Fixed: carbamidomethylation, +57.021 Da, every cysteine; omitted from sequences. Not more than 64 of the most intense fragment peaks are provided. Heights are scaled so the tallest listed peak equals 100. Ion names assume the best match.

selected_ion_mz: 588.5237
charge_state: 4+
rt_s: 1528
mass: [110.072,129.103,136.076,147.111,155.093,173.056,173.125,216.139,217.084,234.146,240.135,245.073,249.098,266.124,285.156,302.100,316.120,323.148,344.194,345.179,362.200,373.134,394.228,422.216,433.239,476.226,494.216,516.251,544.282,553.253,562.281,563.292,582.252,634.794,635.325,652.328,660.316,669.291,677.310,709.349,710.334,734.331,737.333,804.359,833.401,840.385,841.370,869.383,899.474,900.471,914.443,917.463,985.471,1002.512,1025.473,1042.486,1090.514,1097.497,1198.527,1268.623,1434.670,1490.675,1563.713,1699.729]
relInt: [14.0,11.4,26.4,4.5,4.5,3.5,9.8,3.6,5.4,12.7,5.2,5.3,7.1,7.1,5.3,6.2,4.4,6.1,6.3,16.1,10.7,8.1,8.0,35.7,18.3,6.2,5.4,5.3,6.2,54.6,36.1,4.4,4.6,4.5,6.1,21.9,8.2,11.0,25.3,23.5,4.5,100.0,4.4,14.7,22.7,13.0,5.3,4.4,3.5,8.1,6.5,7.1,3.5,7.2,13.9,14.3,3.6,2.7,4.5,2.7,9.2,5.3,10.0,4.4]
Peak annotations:
immonium H	110.072
y1-H2O	129.103
immonium Y	136.076
y1	147.111
int(GD)	173.056
y2	234.146
b2-NH3	249.098
b2	266.124
int(QGV)	285.156
int(GDE)	302.100
b3	323.148
y3-H2O	344.194
y3-NH3	345.179
y3	362.200
int(GDEA)	373.134
b4	422.216
y4	433.239
y5-H2O	544.282
b5	553.253
y5	562.281
b12²⁺	634.794
b6	652.328
y6	677.310
b7	709.349
y7	734.331
y8	833.401
b8	840.385
y16-H2O²⁺	841.370
b10	1025.473
y11	1198.527
y16	1699.729
Putative peptide: HQGVMVGMGQKDSYVGDEAQSK - 0.99
Formula: C97H155N29O35S2
Calculated monoisotopic mass: 2350.0682 Da
Precursor mass error: -1.1 ppm
Backbone bonds with an ion: 18 of 21
Observed mass: 2350.066 Da
Residues whose order the peaks leave open: H1-Q2, G9-Q10, S13-Y14

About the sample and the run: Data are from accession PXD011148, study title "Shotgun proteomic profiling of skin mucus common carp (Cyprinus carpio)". The sample originates from Cyprinus carpio. Recorded for this sample: material: skin mucus; treatment: non-exposed control; group: non-exposed control. Cleaved with trypsin. Measurements were performed with TripleTOF 5600 as the instrument.